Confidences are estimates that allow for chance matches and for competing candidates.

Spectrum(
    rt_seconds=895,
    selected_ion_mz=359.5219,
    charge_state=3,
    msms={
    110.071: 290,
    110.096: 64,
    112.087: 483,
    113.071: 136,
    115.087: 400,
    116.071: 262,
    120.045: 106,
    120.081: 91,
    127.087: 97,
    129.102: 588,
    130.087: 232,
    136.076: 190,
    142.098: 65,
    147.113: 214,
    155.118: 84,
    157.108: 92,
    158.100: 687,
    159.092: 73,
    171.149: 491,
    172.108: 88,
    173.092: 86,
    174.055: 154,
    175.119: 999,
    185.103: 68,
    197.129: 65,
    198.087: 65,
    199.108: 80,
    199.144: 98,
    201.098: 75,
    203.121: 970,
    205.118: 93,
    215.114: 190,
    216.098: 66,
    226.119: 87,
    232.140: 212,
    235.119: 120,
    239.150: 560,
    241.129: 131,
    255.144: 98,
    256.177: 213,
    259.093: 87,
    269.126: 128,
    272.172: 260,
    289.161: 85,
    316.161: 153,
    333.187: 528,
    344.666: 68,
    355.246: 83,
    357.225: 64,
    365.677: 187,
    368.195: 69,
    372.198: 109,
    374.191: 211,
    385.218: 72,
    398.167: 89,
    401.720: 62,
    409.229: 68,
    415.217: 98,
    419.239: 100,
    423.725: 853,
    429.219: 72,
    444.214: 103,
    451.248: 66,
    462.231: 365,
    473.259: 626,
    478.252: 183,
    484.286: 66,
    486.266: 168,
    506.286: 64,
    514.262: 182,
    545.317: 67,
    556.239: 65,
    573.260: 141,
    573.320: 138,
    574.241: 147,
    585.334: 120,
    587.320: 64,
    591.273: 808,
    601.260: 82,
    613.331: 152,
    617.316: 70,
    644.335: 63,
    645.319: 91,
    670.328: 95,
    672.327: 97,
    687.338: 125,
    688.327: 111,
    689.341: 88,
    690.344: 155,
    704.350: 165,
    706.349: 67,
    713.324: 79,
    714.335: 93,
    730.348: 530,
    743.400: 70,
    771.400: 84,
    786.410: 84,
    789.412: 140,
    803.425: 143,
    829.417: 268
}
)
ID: MVVREETGR (firm, 99%)
Monoisotopic mass: 1075.5444 Da | Intensity explained: 43% | Stretches of unproven order: none
Peak annotations:
m/z 175.119: y1
m/z 203.121: a2
m/z 423.725: y7^2
m/z 591.273: y5
m/z 473.259: y8^2
m/z 730.348: y6-17
m/z 333.187: y3
m/z 112.087: imm. R-17
m/z 462.231: y4
m/z 829.417: y7-17
m/z 232.140: y2
m/z 374.191: y6^2
m/z 215.114: y2-17
m/z 365.677: y6-17^2
m/z 514.262: internal VREE
m/z 316.161: y3-17
m/z 574.241: y5-17
m/z 573.260: y5-18
m/z 157.108: y1-18
m/z 355.246: internal VVR
m/z 385.218: internal VRE
m/z 484.286: internal VVRE

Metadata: Tandem mass spectra were obtained by HCD. No biological sample was used; the peptides were synthesised.